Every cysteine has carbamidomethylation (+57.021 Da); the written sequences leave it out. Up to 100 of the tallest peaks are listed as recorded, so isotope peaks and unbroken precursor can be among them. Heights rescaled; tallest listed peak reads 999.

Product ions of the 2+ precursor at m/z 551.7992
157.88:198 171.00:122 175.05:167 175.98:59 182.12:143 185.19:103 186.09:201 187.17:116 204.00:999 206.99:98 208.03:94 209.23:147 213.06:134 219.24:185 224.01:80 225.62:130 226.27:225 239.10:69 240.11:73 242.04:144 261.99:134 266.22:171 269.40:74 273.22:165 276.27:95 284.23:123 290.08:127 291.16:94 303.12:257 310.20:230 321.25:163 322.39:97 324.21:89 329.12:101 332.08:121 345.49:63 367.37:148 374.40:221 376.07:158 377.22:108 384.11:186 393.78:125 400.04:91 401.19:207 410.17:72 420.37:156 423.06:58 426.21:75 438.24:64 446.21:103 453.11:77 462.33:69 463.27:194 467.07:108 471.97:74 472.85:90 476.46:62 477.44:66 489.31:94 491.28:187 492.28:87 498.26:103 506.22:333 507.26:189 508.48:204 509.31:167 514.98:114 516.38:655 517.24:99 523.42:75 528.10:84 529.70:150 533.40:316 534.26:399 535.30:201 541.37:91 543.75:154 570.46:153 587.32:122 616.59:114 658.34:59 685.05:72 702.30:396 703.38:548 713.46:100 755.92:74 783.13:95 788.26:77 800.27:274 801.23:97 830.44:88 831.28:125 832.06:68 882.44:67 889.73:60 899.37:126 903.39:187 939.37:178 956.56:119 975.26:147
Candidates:
1) TGNKDAAAAVGK (99%)
Modified residues: none
Chemical formula: C45H79N15O17
Calculated monoisotopic mass: 1101.5778 Da
Precursor error: +5.4 ppm
Explained intensity: 28%
Bonds covered: 7 of 11
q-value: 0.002
Source protein: Large ribosomal subunit protein uL18 (rplR, P0C020)
Species: Escherichia coli
Residues whose order the peaks leave open: T1-N3, D5-A6
Identified fragments:
186.09 → y2-H2O
204.00 → y2
273.22 → b3
303.12 → y3
384.11 → b4-NH3
401.19 → b4
516.38 → y6
517.24 → y6 isotope
587.32 → y7 or b6
658.34 → b7
702.30 → y8
800.27 → b9
801.23 → b9 isotope
830.44 → y9
882.44 → b10-NH3
899.37 → b10
939.37 → b11-NH3
956.56 → b11

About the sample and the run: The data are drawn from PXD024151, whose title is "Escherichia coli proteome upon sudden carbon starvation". The biological source of the sample is Escherichia coli. Experimental condition: material: cells. Proteins were cut into peptides with trypsin. The mass spectrometer used was LTQ Orbitrap Elite, with CID as the fragmentation method. Fragment masses are of low resolution, good to about 0.5 m/z.